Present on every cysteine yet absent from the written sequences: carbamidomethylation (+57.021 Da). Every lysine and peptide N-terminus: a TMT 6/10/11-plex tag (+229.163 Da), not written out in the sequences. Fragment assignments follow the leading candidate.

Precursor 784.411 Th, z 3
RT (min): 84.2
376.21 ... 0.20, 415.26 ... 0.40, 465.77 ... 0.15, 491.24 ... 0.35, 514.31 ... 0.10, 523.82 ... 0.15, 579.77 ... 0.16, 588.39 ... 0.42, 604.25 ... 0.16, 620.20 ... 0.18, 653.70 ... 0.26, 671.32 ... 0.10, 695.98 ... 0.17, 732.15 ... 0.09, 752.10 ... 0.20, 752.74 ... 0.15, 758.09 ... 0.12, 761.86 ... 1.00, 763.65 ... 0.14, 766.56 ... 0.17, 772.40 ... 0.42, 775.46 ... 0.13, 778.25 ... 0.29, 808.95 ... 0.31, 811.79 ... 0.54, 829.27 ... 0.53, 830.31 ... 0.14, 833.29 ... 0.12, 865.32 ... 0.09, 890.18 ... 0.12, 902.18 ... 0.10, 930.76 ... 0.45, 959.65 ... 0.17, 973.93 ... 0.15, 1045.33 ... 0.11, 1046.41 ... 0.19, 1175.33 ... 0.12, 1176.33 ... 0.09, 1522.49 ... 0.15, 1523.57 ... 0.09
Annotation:
y1 376.21
y2 491.24
y3 604.25
y4 732.15
y5 829.27
y5++ 415.26
y6++ 465.77
y7 1045.33
b5 775.46
b6 890.18
b8 1046.41
b8++ 523.82
b9 1175.33
b9++ 588.39
b12 1522.49
b12++ 761.86
b15++ 930.76
b12-H2O++ 752.74
b14-H2O++ 865.32
b10++ or y9++ 653.70
prec-H2O+++ 778.25
y5 isotope 830.31
b9 isotope 1176.33
b12 isotope 1523.57
Putative IDs:
- TPLFSDGVEMDTPQLDK [very high]
Chemical formula: C98[13C]8H169N21[15N]2O34S
Protein: HECT-type E3 ubiquitin transferase (Herc1, E9PZP8)
Protein's organism: Mus musculus
Neutral mass: 2350.211 Da

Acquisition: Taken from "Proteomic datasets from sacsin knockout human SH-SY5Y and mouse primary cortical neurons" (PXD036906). Source species: Mus musculus. Digestion enzyme: trypsin. Fragment ions were generated by CID. Fragment m/z values are accurate only to about 0.5.